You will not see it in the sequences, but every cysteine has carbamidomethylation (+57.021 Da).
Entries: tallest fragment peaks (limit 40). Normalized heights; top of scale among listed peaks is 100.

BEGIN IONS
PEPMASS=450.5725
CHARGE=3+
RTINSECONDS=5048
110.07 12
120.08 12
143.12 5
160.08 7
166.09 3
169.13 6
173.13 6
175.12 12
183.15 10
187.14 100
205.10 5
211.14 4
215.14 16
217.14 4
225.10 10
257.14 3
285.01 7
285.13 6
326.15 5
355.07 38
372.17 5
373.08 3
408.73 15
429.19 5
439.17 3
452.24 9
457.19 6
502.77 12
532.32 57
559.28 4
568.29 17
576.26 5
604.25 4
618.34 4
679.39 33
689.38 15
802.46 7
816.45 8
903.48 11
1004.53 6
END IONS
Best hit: TLMTSHFPFLR
How sure: 0.99
Modifications: none
Error: -0.4 ppm
Intensity explained: 72%
Bonds covered: 7 of 10
Neutral mass: 1348.696 Da
Residues the ladder does not order: T1-L2, P8-L10
Fragment ions:
mz,ion
187.14,a2+
532.32,y4+
679.39,y5+
568.29,y9++
215.14,b2+
408.73,y6++
110.07,immonium H
120.08,immonium F
175.12,y1+
502.77,y8++
903.48,y7+
225.10,internal SH
452.24,y7++
816.45,y6+
1004.53,y8+
285.13,internal HF
457.19,internal MTSH
372.17,internal SHF
326.15,internal TSH
559.28,y9-H2O++
257.14,internal HF-CO

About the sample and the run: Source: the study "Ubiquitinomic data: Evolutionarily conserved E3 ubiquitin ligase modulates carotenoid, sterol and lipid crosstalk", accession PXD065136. The origin of the sample is Phaffia rhodozyma. The sample: strain: CBS 6938; material: cells; time: 12 h culture; extract: K-ε-GG ubiquitin remnant peptide enrichment. The digest was prepared with trypsin. The measurements used Q Exactive HF-X as the mass spectrometer and HCD for fragmentation.